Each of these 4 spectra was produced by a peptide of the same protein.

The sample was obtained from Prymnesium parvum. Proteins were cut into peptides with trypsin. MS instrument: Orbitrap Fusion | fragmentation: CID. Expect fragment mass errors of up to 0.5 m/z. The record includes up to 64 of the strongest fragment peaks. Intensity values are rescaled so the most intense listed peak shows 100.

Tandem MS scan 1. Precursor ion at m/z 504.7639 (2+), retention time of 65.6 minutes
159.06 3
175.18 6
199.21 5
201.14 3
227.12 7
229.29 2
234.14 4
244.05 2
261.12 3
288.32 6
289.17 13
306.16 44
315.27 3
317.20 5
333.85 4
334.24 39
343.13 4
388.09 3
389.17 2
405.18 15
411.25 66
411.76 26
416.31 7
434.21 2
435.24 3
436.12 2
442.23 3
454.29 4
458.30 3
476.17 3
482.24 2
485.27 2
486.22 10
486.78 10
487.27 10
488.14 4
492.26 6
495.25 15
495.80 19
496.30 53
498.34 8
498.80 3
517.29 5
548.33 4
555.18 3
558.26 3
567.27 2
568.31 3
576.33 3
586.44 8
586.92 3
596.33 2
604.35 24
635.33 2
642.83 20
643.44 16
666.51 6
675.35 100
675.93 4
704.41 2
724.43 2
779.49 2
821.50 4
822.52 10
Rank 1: WFASTQIR (confidence 99%)
Annotated peaks: 175.18 -> y1 | 288.32 -> y2 | 416.31 -> y3 | 517.29 -> y4 | 604.35 -> y5 | 675.35 -> y6 | 822.52 -> y7 | 411.76 -> y7^2 | 334.24 -> b2 | 405.18 -> b3 | 492.26 -> b4 | 586.44 -> y5-H2O | 704.41 -> b6-NH3 | 306.16 -> a2 | 495.80 -> precursor-H2O^2

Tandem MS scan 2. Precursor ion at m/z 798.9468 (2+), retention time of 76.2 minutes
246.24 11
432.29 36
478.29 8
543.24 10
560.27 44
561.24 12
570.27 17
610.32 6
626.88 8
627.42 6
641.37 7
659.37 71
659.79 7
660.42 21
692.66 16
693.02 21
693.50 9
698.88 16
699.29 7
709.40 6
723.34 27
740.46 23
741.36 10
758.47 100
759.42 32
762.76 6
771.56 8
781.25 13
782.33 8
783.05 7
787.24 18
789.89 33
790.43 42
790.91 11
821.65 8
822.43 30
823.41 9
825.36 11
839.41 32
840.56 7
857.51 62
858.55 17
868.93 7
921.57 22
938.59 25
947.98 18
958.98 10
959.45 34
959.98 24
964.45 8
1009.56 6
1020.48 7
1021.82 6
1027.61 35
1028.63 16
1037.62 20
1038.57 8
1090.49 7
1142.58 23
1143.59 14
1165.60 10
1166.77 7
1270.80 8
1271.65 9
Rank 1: VLNQDGLVVVQGEVK (confidence 99%)
Annotated peaks: 246.24 -> y2 | 432.29 -> y4 | 560.27 -> y5 | 659.37 -> y6 | 758.47 -> y7 | 857.51 -> y8 | 1027.61 -> y10 | 1142.58 -> y11 | 1270.80 -> y12 | 693.02 -> y13^2 | 570.27 -> b5 | 839.41 -> b8 | 938.59 -> b9 | 1037.62 -> b10 | 1165.60 -> b11 | 543.24 -> y5-NH3 | 641.37 -> y6-H2O | 626.88 -> y12-H2O^2 | 610.32 -> b6-NH3 | 723.34 -> b7-NH3 | 822.43 -> b8-NH3 | 921.57 -> b9-NH3 | 1020.48 -> b10-NH3 | 740.46 -> b7 or y7-H2O | 790.43 -> precursor-H2O^2 | 561.24 -> y5 isotope | 759.42 -> y7 isotope | 823.41 -> b8-NH3 isotope | 858.55 -> y8 isotope | 1028.63 -> y10 isotope | 1038.57 -> b10 isotope | 1143.59 -> y11 isotope | 1166.77 -> b11 isotope

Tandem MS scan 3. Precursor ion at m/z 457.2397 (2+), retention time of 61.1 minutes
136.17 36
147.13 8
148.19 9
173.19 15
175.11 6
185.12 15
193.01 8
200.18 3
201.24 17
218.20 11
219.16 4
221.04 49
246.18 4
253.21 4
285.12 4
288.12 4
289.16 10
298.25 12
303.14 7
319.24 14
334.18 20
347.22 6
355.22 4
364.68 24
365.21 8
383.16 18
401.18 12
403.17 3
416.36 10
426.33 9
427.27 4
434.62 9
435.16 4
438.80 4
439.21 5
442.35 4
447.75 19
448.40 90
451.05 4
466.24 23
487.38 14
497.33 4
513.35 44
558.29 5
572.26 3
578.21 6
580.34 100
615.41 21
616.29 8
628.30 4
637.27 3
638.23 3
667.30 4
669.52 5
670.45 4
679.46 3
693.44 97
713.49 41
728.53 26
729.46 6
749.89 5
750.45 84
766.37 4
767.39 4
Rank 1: YGINFTAK (confidence 99%)
Annotated peaks: 147.13 -> y1 | 218.20 -> y2 | 319.24 -> y3 | 466.24 -> y4 | 580.34 -> y5 | 693.44 -> y6 | 347.22 -> y6^2 | 750.45 -> y7 | 221.04 -> b2 | 334.18 -> b3 | 767.39 -> b7 | 200.18 -> y2-H2O | 201.24 -> y2-NH3 | 578.21 -> b5-NH3 | 193.01 -> a2 | 448.40 -> precursor-H2O^2

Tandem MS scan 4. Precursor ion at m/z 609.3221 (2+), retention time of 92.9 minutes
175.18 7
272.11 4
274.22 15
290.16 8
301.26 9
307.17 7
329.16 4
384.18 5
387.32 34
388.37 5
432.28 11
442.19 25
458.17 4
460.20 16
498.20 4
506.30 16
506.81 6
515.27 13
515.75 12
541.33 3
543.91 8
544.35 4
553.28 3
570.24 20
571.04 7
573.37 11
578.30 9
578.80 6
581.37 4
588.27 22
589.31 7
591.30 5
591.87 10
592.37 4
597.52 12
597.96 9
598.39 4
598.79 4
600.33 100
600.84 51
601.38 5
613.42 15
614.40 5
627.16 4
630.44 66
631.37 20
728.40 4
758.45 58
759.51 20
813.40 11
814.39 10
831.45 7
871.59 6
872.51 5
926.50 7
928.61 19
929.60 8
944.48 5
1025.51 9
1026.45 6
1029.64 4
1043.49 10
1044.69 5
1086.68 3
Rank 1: MGTGLQGWLVR (confidence 99%)
Annotated peaks: 175.18 -> y1 | 274.22 -> y2 | 387.32 -> y3 | 573.37 -> y4 | 630.44 -> y5 | 758.45 -> y6 | 871.59 -> y7 | 928.61 -> y8 | 1029.64 -> y9 | 515.27 -> y9^2 | 1086.68 -> y10 | 543.91 -> y10^2 | 290.16 -> b3 | 460.20 -> b5 | 588.27 -> b6 | 831.45 -> b8 | 944.48 -> b9 | 1043.49 -> b10 | 613.42 -> y5-NH3 | 506.30 -> y9-H2O^2 | 272.11 -> b3-H2O | 329.16 -> b4-H2O | 442.19 -> b5-H2O | 570.24 -> b6-H2O | 813.40 -> b8-H2O | 926.50 -> b9-H2O | 1025.51 -> b10-H2O | 432.28 -> a5 | 600.33 -> precursor-H2O^2 | 388.37 -> y3 isotope | 571.04 -> b6-H2O isotope | 589.31 -> b6 isotope | 614.40 -> y5-NH3 isotope | 631.37 -> y5 isotope | 759.51 -> y6 isotope | 929.60 -> y8 isotope | 1044.69 -> b10 isotope

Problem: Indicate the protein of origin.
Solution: xanthine dehydrogenase (AB1Y20_010508, A0AB34ISG0).

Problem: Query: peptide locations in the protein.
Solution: WFASTQIR (367-374), MGTGLQGWLVR (668-678), VLNQDGLVVVQGEVK (798-812), YGINFTAK (1088-1095).

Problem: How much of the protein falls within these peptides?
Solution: Sequence coverage is 3% (42 of 1457 residues).